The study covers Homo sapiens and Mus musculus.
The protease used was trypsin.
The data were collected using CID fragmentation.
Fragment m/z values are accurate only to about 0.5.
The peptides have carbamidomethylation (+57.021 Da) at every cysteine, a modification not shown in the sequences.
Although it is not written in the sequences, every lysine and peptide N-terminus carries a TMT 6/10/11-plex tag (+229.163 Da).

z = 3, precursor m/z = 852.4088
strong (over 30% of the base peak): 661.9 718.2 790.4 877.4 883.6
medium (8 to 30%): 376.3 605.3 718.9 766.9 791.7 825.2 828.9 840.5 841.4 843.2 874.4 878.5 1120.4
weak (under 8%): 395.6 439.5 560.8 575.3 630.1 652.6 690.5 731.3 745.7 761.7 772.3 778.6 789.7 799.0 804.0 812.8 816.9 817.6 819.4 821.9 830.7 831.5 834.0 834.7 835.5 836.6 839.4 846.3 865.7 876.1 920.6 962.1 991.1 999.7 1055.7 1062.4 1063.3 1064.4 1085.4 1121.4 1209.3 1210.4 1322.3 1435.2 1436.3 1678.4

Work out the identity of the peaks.
y1 (376.3); y5 (790.4); y5^2 (395.6); y6 (877.4); y8 (1120.4); y8^2 (560.8); b4 (630.1); b5 (731.3); b8 (1062.4); b9 (1209.3); b9^2 (605.3); b10 (1322.3); b10^2 (661.9); b11^2 (718.2); b14^2 (883.6); y5-H2O (772.3); b12-H2O^2 (766.9); b14-H2O^2 (874.4); y6 13C (878.5); y8 13C (1121.4); b9 13C (1210.4)

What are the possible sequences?
TSPDTDSEM[Oxidation]LIDQSPSDDK
Estimated confidence: 0.99
Other candidates: none close

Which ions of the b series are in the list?
b4, b5, b8, b9, b10, b11 and b14.

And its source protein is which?
Soluble lamin-associated protein of 75 kDa (Fam169a, Q5XG69, Mus musculus), residues 486 to 504.